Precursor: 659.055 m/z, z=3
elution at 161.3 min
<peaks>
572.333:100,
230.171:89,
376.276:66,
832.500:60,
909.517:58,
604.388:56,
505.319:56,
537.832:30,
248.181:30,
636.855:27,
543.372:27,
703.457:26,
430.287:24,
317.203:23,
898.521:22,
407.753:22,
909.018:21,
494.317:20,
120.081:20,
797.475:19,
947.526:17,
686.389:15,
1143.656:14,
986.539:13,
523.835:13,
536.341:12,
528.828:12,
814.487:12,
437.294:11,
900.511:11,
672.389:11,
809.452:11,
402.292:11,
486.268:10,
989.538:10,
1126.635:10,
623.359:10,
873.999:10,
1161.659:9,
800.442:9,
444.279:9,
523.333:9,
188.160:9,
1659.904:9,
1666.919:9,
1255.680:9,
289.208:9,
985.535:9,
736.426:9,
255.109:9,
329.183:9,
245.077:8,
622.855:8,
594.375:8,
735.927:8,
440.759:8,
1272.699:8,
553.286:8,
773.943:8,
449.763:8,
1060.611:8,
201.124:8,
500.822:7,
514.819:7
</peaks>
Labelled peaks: 376.276: y1, 505.319: y2, 604.388: y3, 703.457: y4, 832.500: y5, 947.526: y6, 1060.611: y7, 1161.659: y8, 317.203: b1, 430.287: b2, 543.372: b3, 407.753: b5^2, 514.819: b7^2, 1143.656: b8, 572.333: b8^2, 1272.699: b9, 636.855: b9^2, 686.389: b10^2, 735.927: b11^2, 800.442: b12^2, 797.475: b5-NH3, 898.521: b6-NH3, 449.763: b6-NH3^2, 1126.635: b8-NH3, 1255.680: b9-NH3, 289.208: a1, 402.292: a2, 245.077: int(DE), 486.268: int(IDRT), 230.171: cleaved tag, 736.426: b11^2 isotope
Candidate sequences:
* (+229.16)-SLIDRTIDEVVEK(+229.16), probability 99%
Mods: a TMT 6/10/11-plex tag on the N-terminus and a TMT 6/10/11-plex tag on K13
Chemical formula: C81[13C]8H153N19[15N]2O28
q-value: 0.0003
Taxon: Homo sapiens
Measured neutral mass: 1974.143 Da
Order not shown by the fragments: D4-R5

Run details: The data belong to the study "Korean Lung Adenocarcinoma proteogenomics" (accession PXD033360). In terms of species, the sample is from Homo sapiens. Sample details: material: lung tissue; clinical group: never-smoker lung adenocarcinoma without EGFR or ALK alteration; extract: tryptic peptides, high-pH reversed-phase fraction, global proteome; fraction: 14. The proteins underwent trypsin digestion. Measured on Q Exactive (HCD).